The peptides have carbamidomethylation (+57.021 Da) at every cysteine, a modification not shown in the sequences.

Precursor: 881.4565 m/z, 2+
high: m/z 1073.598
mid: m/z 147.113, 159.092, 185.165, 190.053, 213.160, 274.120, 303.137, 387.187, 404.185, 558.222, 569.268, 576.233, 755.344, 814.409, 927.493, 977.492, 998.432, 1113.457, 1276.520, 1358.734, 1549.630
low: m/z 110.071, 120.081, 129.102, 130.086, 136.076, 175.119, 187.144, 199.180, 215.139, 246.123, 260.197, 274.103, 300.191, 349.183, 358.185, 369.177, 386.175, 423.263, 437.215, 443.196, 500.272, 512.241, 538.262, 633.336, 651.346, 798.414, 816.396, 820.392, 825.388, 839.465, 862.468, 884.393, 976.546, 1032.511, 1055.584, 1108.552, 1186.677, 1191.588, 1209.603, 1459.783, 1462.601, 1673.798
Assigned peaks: 147.113 = y1; 260.197 = y2; 423.263 = y3; 976.546 = y8; 1073.598 = y9; 1186.677 = y10; 1358.734 = y12; 1459.783 = y13; 190.053 = b1; 303.137 = b2; 404.185 = b3; 576.233 = b5; 129.102 = y1-H2O; 130.086 = y1-NH3; 862.468 = y7-NH3; 1055.584 = y9-H2O; 386.175 = b3-H2O; 443.196 = b4-H2O; 558.222 = b5-H2O; 187.144 = internal LT-CO; 215.139 = internal LT; 274.103 = internal TGD; 387.187 = internal LTGD; 437.215 = internal PPNQ; 538.262 = internal PPNQT; 651.346 = internal PPNQTI; 136.076 = immonium Y
Peptide call: [Acetyl]-M[Oxidation]LTGDIPPNQTIYIK
Estimated confidence: 0.99
Not ruled out: nothing close
Bonds covered: 9 of 14; Order not shown by the fragments: G4-D5, P8-I12

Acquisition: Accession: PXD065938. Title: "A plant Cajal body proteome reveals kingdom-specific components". Source organism: Nicotiana benthamiana. Conditions of this sample: material: leaf nuclear fractions and isolated Cajal bodies; extract: fluorescence-activated sorted nuclei and particles, crosslink reversed; method: label-free, Orbitrap Exploris 480, top20 HCD; pooled peak list. Digestion: trypsin. Peaks come from MaxQuant's processed lists, in which most multiply charged fragments are given as 1+.